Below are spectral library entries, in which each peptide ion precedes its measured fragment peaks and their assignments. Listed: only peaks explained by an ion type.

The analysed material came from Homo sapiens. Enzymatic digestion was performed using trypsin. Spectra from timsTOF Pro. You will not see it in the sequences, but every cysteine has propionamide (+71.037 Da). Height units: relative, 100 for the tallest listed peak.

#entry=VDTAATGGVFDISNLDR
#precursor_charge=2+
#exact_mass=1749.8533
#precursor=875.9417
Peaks
316.148 (34%) (b3)
359.159 (55%) (internal DTAA)
369.177 (59%) (b4-H2O)
387.190 (39%) (b4)
541.267 (64%) (b6-H2O)
559.280 (30%) (b6)
604.305 (87%) (y5)
717.398 (53%) (y6)
718.363 (33%) (y14²⁺)
832.403 (43%) (y7)
867.422 (79%) (precursor-NH3²⁺)
979.492 (80%) (y8)
1192.611 (40%) (y11)
1293.638 (100%) (y12)
END
Confidence in the match: 0.99

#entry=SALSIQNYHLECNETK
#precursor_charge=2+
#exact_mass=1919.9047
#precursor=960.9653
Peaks
248.162 (14%) (y2)
341.185 (53%) (b4-H2O)
359.194 (29%) (b4)
454.271 (24%) (b5-H2O)
582.319 (13%) (b6-H2O)
600.333 (25%) (b6)
665.298 (33%) (y5)
697.363 (20%) (b7-NH3)
716.811 (19%) (y11-NH3²⁺)
725.328 (35%) (y11²⁺)
781.873 (18%) (y12²⁺)
794.339 (47%) (y6)
816.878 (19%) (y13-NH3²⁺)
825.381 (28%) (y13²⁺)
825.884 (36%) (y13²⁺ isotope)
877.440 (20%) (b8)
881.927 (13%) (y14²⁺)
907.423 (34%) (y7)
951.954 (35%) (precursor-H2O²⁺)
952.450 (100%) (precursor-NH3²⁺)
1014.490 (29%) (b9)
1044.478 (71%) (y8)
1127.579 (31%) (b10)
1207.548 (26%) (y9)
1256.620 (19%) (b11)
1304.541 (13%) (y10-NH3)
1321.572 (33%) (y10)
1449.630 (38%) (y11)
END
Confidence in the match: 0.99